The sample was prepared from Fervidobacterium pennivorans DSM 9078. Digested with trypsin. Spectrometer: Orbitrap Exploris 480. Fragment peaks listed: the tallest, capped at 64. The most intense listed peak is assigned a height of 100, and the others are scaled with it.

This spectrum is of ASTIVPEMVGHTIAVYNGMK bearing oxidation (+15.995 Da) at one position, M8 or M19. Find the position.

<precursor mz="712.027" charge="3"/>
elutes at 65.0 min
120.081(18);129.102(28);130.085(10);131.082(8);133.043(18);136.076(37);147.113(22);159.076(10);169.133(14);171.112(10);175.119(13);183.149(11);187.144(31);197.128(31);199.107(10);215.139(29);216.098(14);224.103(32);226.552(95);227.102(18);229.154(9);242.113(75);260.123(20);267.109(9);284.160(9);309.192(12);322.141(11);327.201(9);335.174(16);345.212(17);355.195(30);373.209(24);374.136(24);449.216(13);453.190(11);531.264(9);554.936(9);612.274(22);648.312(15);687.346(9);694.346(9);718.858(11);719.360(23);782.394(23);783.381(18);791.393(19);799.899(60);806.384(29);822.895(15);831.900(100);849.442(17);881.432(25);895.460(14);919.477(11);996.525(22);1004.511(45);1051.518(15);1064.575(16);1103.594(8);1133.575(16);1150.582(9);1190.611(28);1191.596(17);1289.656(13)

y5 at 612.274, y7 at 782.394 and y11 at 1190.611 will fit M8 but will not fit M19. The site of modification is M8; the peptide is ASTIVPEM[+15.9949]VGHTIAVYNGMK.

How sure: 99%
Peak labels: 147.113 is y1, 335.174 is y3, 449.216 is y4, 612.274 is y5, 782.394 is y7, 895.460 is y8, 996.525 is y9, 1133.575 is y10, 1190.611 is y11, 1289.656 is y12, 718.858 is y13(2+), 783.381 is y14(2+), 831.900 is y15(2+), 881.432 is y16(2+), 159.076 is b2, 260.123 is b3, 373.209 is b4, 129.102 is y1-18, 130.085 is y1-17, 799.899 is y15-64(2+), 822.895 is y15-18(2+), 242.113 is b3-18, 355.195 is b4-18, 131.082 is a2, 345.212 is a4, 169.133 is int(VP-28), 171.112 is int(AV), 187.144 is int(TI-28), 197.128 is int(VP), 199.107 is int(PE-28), 215.139 is int(TI), 227.102 is int(PE), 374.136 is int(PEM[+15.9949]), 136.076 is imm(Y)